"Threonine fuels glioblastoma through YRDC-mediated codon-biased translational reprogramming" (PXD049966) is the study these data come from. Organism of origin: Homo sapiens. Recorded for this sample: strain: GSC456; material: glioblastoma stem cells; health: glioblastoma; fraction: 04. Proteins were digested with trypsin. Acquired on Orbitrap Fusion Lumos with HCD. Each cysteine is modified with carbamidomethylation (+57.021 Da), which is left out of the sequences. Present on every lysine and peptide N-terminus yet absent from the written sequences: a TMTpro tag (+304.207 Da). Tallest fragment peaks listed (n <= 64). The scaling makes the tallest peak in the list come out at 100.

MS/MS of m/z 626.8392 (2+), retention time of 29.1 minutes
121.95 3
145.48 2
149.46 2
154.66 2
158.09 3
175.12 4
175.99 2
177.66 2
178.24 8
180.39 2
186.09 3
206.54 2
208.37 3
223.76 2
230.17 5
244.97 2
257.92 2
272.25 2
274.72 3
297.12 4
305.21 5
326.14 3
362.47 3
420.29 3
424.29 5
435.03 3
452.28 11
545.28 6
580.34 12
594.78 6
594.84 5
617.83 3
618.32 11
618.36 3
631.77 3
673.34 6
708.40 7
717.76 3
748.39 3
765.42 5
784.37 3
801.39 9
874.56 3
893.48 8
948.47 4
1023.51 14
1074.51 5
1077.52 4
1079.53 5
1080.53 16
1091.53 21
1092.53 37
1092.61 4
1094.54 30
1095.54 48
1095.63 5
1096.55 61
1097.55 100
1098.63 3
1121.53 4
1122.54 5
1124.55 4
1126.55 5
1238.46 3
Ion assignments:
* 175.12 = y1+
* 545.28 = y5+
* 673.34 = y6+
* 801.39 = y7+
* 452.28 = b1+
* 580.34 = b2+
* 708.40 = b3+
* 765.42 = b4+
* 893.48 = b5+
* 158.09 = y1-NH3+
* 784.37 = y7-NH3+
* 748.39 = b4-NH3+
* 424.29 = a1+
* 617.83 = prec-H2O++
* 618.32 = prec-NH3++
* 305.21 = whole tag
Peptide candidates:
  FQQGQQGR (secure)
Mods: only the fixed ones
Molecular formula: C47[13C]7H86N16[15N]2O16
Mass error: -0.5 ppm
Explained intensity: 18%
Bonds covered: 6 of 7
Protein: ATP-dependent RNA helicase DDX54 (DDX54, Q8TDD1)
Location: 604-611
Taxon: Homo sapiens
Observed mass: 1251.664 Da